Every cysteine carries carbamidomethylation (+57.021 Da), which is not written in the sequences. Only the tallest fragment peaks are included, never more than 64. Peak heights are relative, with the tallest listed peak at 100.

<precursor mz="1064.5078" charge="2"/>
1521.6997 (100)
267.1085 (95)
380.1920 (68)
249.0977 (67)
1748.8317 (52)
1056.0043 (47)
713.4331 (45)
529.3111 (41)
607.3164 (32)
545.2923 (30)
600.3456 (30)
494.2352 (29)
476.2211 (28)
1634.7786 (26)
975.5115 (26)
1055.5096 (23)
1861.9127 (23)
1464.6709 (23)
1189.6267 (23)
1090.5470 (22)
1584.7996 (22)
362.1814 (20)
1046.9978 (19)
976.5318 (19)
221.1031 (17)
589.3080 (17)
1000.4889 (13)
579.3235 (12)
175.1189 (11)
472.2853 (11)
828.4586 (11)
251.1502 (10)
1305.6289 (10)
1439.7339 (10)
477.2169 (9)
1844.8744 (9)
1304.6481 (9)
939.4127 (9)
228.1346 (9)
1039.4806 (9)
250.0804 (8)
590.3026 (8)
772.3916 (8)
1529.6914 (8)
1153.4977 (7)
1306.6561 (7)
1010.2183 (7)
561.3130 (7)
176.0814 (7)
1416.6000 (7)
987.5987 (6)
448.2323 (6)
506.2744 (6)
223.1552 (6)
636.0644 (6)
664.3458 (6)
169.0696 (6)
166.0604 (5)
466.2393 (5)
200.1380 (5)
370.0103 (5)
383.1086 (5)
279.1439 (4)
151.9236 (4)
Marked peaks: 1521.70 (y(14)); 267.11 (b(2)); 380.19 (b(3)); 249.10 (b(2)-H2O); 1748.83 (y(16)); 1056.00 (p-NH3^2); 713.43 (y(7)); 529.31 (y(5)); 607.32 (b(5)); 600.35 (y(6)); 494.24 (b(4)); 476.22 (b(4)-H2O); 1634.78 (y(15)); 975.51 (y(9)); 1055.51 (p-H2O^2); 1861.91 (y(17)); 1464.67 (y(13)); 1189.63 (y(11)); 1090.55 (y(10)); 362.18 (b(3)-H2O); 589.31 (b(5)-H2O); 579.32 (a(5)); 175.12 (y(1)); 472.29 (y(4)); 828.46 (y(8)); 251.15 (internal HI); 477.22 (b(4)-NH3); 1844.87 (y(17)-NH3); 1304.65 (y(12)); 939.41 (b(8)); 228.13 (internal IN); 590.30 (b(5)-NH3); 1153.50 (b(10)); 223.16 (internal HI-CO); 664.35 (b(6)); 466.24 (a(4)); 200.14 (internal IN-CO)
Candidate: EHINLGCDVDFDIAGPSIR
Chance of being right: 99%
Runners-up: none in contention
Formula: C91H142N26O31S | Error: -2.1 ppm | Share of listed intensity explained: 79% | From protein: Non-selective voltage-gated ion channel VDAC1 (Vdac1, Q60932) | Species: Mus musculus | Precursor neutral mass: 2127.001 Da | Stretches of unproven order: E1-H2, P16-I18

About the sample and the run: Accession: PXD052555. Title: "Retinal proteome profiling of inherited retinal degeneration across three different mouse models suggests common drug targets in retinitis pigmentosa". Organism(s): Mus musculus. Retinal proteomes of inherited retinal degeneration mouse models were compared with age- and sex-matched wild-type mice to find shared disease pathways and possible drug targets in retinitis pigmentosa. This set holds the rd10 cohort reared in darkness to postnatal day 28, then moved to cyclic light and sampled at postnatal day 38, with 6 rd10 and 6 wild-type retinas analysed by data-dependent acquisition. Frozen retinas ground in liquid nitrogen, lysed in SDC buffer, reduced with TCEP, alkylated with chloroacetamide, digested with Lys-C and trypsin, desalted on C18; label-free DDA LC-MS/MS on Q Exactive, MaxQuant/MaxLFQ quantification. Sample conditions: material: retina; genotype: Pde6b rd10 homozygous; health: retinitis pigmentosa model; time: postnatal day 38; setting: dark rearing to postnatal day 28, then cyclic light rearing for 9 days; sex: male. enzyme=trypsin. Instrument: Q Exactive, HCD.